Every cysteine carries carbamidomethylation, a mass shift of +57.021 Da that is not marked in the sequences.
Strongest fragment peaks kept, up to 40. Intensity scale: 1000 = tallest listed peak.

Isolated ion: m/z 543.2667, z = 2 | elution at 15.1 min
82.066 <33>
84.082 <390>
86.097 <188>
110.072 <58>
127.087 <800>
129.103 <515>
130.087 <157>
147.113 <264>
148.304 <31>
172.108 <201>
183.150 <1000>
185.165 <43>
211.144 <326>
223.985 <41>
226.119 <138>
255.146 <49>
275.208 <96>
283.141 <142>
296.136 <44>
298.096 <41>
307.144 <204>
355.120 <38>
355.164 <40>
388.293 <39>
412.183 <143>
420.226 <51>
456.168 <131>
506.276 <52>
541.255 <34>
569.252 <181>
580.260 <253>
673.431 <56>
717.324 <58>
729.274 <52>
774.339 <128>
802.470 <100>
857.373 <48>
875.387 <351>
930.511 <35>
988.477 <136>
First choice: PLTGHCLCK
Conf.: 99%
Molecular formula: C45H76N14O13S2
Monoisotopic mass: 1084.5158 Da
Error: +2.8 ppm
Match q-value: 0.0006
Source protein: CENP-V/GFA domain-containing protein (SMACR_06573, A0A8S8ZSD7)
Residues: 2-10
Organism: Sordaria macrospora
Annotation: immonium K-NH3 = 84.082, immonium L/I = 86.097, immonium H = 110.072, y1-H2O+ = 129.103, y1-NH3+ = 130.087, y1+ = 147.113, a2+ = 183.150, b2+ = 211.144, int(TGH) = 296.136, int(HC) = 298.096, y2+ = 307.144, int(GHC) = 355.120, y3+ = 420.226, int(TGHC) = 456.168, b5+ = 506.276, y4+ = 580.260, y5+ = 717.324, y6+ = 774.339, y7-H2O+ = 857.373, y7+ = 875.387, y8+ = 988.477

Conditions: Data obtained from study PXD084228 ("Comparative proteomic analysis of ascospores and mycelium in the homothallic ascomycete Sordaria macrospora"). Species: Sordaria macrospora. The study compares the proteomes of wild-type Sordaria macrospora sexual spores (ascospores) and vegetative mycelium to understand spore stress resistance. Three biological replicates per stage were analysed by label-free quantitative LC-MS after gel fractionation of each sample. Protease for the digest: trypsin. Run on Q Exactive HF, fragmented with HCD.